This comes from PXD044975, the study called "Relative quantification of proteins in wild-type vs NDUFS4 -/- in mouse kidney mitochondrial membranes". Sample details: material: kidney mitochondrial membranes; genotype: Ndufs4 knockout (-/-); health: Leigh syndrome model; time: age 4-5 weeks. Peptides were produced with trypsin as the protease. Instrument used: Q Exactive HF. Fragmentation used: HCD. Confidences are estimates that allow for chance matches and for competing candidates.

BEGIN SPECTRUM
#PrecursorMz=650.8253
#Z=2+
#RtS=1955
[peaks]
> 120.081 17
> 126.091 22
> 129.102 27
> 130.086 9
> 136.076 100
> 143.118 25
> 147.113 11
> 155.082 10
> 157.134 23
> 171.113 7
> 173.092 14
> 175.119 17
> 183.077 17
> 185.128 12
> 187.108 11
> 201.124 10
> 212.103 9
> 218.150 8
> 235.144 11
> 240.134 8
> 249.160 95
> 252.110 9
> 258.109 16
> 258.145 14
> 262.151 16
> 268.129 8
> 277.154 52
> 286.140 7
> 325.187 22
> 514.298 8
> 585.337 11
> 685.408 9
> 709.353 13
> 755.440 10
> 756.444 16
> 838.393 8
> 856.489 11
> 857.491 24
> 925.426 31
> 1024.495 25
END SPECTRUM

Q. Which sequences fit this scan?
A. IYVSESFQEAK
Estimated probability: 0.99

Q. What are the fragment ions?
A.
136.08 → imm(Y)
249.16 → a(2)+
277.15 → b(2)+
925.43 → y(8)+
129.10 → y(1)-H2O+
1024.50 → y(9)+
120.08 → imm(F)
258.11 → QE internal
709.35 → y(6)+
147.11 → y(1)+
187.11 → VS internal
201.12 → y(2)-NH3+
130.09 → y(1)-NH3+
838.39 → y(7)+
218.15 → y(2)+